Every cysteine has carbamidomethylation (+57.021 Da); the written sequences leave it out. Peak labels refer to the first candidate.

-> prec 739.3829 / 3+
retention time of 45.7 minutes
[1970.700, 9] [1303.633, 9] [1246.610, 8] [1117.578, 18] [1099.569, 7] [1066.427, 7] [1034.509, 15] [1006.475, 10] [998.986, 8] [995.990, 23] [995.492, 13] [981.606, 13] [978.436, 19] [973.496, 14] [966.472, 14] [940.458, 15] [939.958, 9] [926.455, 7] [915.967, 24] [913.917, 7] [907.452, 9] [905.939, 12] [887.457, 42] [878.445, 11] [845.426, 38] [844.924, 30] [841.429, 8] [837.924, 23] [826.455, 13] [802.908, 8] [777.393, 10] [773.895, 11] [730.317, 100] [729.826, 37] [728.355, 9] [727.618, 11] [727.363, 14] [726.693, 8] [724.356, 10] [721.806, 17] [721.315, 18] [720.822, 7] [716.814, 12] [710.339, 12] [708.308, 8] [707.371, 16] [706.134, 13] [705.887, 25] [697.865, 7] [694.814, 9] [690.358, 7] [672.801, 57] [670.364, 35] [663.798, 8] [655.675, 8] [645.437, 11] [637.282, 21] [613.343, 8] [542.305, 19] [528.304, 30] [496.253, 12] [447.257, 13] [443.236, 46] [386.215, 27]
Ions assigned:
  386.215 y3
  443.236 y4
  528.304 b5
  542.305 y5
  613.343 y6
  670.364 y7
  826.455 y9
  841.429 b8
  844.924 y16²⁺
  845.426 y16²⁺+i
  995.492 y19²⁺
  995.990 y19²⁺+i
  1099.569 y11
  1117.578 b10
Assignment: IIETAPTDYLSWGVGAVGNPR
Estimated probability: 0.99
Close rivals: n/a
Modifications: none | Matched intensity: 29% | Backbone bonds with an ion: 10 of 20 | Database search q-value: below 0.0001 | Measured neutral mass: 2215.127 Da | Residues whose order the peaks leave open: E3-A5, P6-D8, Y9-L10, S11-W12, G13-V14, N19-R21

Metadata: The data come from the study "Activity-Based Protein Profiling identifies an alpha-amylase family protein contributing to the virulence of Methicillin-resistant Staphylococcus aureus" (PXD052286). The sample originates from Staphylococcus aureus. Sample details: strain: USA300 JE2; material: cells; medium: tryptic soy agar with 100 mM MgCl2; time: 24 h growth; extract: streptavidin enrichment of probe-labelled proteins. Protease: trypsin. Instrument: LTQ Orbitrap (fragmentation by CID).